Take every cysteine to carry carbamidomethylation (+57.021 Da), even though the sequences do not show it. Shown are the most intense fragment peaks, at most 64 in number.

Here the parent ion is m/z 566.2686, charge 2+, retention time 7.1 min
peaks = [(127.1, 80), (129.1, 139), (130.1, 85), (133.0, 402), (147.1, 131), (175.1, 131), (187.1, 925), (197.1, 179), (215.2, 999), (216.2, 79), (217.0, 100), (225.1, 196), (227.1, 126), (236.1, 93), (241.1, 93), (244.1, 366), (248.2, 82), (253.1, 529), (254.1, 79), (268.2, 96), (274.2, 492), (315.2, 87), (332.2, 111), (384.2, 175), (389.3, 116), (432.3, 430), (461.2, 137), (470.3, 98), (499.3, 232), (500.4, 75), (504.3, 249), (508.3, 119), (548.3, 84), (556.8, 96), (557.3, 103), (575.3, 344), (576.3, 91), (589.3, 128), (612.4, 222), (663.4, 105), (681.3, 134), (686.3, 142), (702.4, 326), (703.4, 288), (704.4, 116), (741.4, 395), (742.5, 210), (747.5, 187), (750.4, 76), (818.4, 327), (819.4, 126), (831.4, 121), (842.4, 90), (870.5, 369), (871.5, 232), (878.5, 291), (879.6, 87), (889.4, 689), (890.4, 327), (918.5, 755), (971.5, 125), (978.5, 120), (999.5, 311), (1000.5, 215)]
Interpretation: EIADQADDVR
Confidence: very strong
Elemental formula: C45H74N14O20 | Calculated mass: 1130.5204 Da | Share of listed intensity explained: 32% | Bond coverage: 8 of 9 | Source protein: DUF1512 domain-containing protein (Nmar_0599, A9A366) | Location: 334-343
Ions assigned:
ion	m/z
y1	175.1
a2	215.2
b2-H2O	225.1
y2	274.2
y3	389.3
y4	504.3
y5	575.3
y5 iso1	576.3
y6-NH3	686.3
y6	703.4
y6 iso1	704.4
y7	818.4
y7 iso1	819.4
y8	889.4
y8 iso1	890.4

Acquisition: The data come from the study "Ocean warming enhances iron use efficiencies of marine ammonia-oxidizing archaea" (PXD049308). The specimen is from Nitrosopumilus maritimus SCM1. Sample conditions: strain: SCM1; material: whole cells; medium: trace metal clean medium with 1 mM ammonia. Enzymatic digestion was performed using trypsin. MS/MS acquired on Orbitrap Fusion. Fragment masses are of low resolution, good to about 0.5 m/z.